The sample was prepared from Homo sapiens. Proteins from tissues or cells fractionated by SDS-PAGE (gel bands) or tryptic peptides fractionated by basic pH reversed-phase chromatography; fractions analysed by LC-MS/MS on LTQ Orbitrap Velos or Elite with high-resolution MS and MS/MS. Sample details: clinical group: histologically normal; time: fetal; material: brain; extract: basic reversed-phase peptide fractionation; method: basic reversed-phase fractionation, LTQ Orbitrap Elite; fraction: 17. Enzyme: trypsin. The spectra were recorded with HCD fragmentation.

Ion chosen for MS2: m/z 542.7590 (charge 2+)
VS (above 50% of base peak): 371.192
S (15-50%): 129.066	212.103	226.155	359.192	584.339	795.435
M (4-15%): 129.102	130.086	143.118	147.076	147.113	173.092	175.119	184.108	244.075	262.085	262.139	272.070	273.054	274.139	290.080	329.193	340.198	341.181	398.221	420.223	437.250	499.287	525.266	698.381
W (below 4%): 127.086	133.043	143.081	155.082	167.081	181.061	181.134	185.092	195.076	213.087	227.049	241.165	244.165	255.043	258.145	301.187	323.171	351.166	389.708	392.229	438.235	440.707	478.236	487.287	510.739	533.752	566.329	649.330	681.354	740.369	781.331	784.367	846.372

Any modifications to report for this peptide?
Yes, list carbamidomethylation on C2.

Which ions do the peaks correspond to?
| m/z | ion |
|---|---|
| 147.113 | y1 +K |
| 262.139 | y2 +D |
| 359.192 | y3 +P |
| 487.287 | y4 +K |
| 584.339 | y5 +P |
| 698.381 | y6 +N |
| 795.435 | y7 +P |
| 398.221 | y7^2 |
| 478.236 | y8^2 +C[+57.0215] |
| 290.080 | b2 +EC[+57.0215] |
| 129.102 | y1-H2O |
| 130.086 | y1-NH3 |
| 341.181 | y3-H2O |
| 566.329 | y5-H2O |
| 681.354 | y6-NH3 |
| 389.708 | y7-NH3^2 |
| 272.070 | b2-H2O |
| 262.085 | a2 |
| 533.752 | parent-H2O^2 |
| 340.198 | int NPK |
| 437.250 | int PNPK |
| 438.235 | int PKPD |
| 649.330 | int PNPKPD |
| 133.043 | imm C(cam) |

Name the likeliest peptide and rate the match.
1. EC[+57.0215]PNPKPDK (confidence 0.99)

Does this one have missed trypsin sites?
Zero missed sites.

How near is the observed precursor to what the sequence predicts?
Error in ppm: +1.4 (calculated m/z 542.7582).

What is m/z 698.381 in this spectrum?
The peak at m/z 698.381 is y6: the last 6 residues (NPKPDK), charge 1+.